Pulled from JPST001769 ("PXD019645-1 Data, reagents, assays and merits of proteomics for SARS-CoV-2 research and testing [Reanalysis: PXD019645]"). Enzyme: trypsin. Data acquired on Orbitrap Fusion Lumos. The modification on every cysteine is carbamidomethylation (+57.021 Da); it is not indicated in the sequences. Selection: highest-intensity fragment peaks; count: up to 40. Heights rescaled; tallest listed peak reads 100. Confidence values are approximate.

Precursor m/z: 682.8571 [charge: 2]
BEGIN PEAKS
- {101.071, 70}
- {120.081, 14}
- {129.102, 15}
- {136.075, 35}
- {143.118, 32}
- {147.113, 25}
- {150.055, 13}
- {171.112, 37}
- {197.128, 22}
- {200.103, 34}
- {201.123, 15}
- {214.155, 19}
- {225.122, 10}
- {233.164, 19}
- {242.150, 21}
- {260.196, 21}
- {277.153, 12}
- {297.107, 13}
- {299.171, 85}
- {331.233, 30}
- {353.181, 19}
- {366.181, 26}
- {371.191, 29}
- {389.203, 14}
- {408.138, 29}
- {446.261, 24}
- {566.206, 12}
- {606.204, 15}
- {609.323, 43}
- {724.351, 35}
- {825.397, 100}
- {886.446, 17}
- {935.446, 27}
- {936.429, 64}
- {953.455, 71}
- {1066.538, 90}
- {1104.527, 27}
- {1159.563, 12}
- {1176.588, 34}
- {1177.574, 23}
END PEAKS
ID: VAQLQTDYDALK
Reliability: confident
Formula: C60H97N15O21
Theoretical neutral mass: 1363.6983 Da
Explained intensity: 75%
Bonds covered: 10 of 11
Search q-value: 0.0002
Observed mass: 1363.700 Da
Ion assignments: y1 147.113 | y2 260.196 | y3 331.233 | y4 446.261 | y5 609.323 | y6 724.351 | y7 825.397 | y8 953.455 | y9 1066.538 | b2 171.112 | b3 299.171 | y1-H2O 129.102 | y8-H2O 935.446 | y8-NH3 936.429 | y10-H2O 1176.588 | y10-NH3 1177.574 | a2 143.118 | int(AQ) 200.103 | int(QL-CO) 214.155 | int(QL) 242.150 | Imm-Q 101.071 | Imm-Y 136.075